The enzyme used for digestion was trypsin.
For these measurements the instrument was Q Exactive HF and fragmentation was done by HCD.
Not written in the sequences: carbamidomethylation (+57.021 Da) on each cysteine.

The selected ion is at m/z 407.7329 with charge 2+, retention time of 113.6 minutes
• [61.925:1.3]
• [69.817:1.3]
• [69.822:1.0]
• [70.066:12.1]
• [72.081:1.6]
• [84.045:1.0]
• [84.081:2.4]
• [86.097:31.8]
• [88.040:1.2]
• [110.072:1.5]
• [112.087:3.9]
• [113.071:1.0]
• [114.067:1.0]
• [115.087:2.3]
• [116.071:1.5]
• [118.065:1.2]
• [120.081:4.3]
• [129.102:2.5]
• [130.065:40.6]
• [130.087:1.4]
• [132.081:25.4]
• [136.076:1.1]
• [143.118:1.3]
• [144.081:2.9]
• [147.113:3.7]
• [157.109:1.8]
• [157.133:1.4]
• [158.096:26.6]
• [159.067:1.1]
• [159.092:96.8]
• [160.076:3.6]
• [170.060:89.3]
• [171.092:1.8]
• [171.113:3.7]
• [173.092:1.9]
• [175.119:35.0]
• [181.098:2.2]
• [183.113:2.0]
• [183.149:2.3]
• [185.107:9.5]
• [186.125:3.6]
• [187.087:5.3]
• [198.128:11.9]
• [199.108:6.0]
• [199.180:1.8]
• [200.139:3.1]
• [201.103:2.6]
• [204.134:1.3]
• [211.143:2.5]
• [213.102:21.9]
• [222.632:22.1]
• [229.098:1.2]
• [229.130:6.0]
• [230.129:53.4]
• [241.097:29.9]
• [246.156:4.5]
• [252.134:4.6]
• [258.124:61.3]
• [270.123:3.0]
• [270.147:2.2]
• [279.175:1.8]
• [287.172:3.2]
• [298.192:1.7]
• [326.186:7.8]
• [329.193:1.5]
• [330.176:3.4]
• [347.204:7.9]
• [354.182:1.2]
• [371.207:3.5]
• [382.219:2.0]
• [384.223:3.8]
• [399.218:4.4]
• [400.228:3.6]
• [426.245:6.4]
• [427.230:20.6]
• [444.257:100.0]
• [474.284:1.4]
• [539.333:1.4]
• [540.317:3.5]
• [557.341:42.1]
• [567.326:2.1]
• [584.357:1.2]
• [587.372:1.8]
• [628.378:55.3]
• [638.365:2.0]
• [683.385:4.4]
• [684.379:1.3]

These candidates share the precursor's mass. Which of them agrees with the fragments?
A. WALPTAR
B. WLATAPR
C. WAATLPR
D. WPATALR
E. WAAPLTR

Option A.

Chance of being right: 0.99
Fragment annotation: y1 = 175.12, y2 = 246.16, y3 = 347.20, y4 = 444.26, y4++ = 222.63, y5 = 557.34, y5++ = 279.18, y6 = 628.38, b2 = 258.12, b3 = 371.21, y1-H2O = 157.11, y2-NH3 = 229.13, y3-H2O = 329.19, y3-NH3 = 330.18, y4-H2O = 426.25, y4-NH3 = 427.23, y5-H2O = 539.33, y5-NH3 = 540.32, a2 = 230.13, precursor-NH3++ = 399.22, int(PT-CO) = 171.11, int(TA) = 173.09, int(PT-H2O) = 181.10, int(LP-CO) = 183.15, int(PT) = 199.11, int(LP) = 211.14, int(PTA-H2O) = 252.13, int(PTA) = 270.15, imm(P) = 70.07, imm(L/I) = 86.10, imm(R-NH3) = 112.09, imm(W) = 159.09